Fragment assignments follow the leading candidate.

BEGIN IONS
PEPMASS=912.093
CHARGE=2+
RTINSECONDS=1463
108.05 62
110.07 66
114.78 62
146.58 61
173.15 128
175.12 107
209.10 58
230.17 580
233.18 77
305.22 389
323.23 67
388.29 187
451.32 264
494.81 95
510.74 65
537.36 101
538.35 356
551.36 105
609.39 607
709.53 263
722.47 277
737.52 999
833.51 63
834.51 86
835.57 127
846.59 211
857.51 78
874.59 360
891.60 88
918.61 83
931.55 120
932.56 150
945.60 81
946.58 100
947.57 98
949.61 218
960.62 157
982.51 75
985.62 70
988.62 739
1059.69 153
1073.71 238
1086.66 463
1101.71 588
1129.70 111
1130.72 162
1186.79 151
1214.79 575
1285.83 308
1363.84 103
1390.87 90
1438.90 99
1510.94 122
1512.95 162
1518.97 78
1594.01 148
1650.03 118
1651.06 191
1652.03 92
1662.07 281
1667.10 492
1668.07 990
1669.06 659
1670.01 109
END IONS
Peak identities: y1+ +K(+304.21) (451.32), y2+ +S (538.35), y3+ +A (609.39), y4+ +L (722.47), y5+ +L (835.57), y6+ +N (949.61), y7+ +H (1086.66), b1+ +(+304.21)-K(+304.21) (737.52), b2+ +H (874.59), b3+ +N (988.62), b4+ +L (1101.71), b4++ (551.36), b5+ +L (1214.79), b6+ +A (1285.83), a1+ (709.53), a2+ (846.59), a3+ (960.62), a4+ (1073.71), a5+ (1186.79), imm(H) (110.07), cleaved tag (305.22)
First choice: (+304.21)-K(+304.21)HNLLASK(+304.21) 0.99
PTMs: a TMTpro tag on the N-terminus, a TMTpro tag on K1 and a TMTpro tag on K8; Bonds covered: 7 of 7; From protein: Spectrin beta chain, non-erythrocytic 1 (Sptbn1, Q62261); Location: 1478-1485; Taxon: Mus musculus; Order not fixed by the main ion series: none

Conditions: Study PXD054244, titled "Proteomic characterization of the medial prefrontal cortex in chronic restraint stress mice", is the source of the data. Source organism: Mus musculus. Sample details: material: medial prefrontal cortex. The peptides result from digestion with trypsin. Instrument: Orbitrap Fusion Lumos.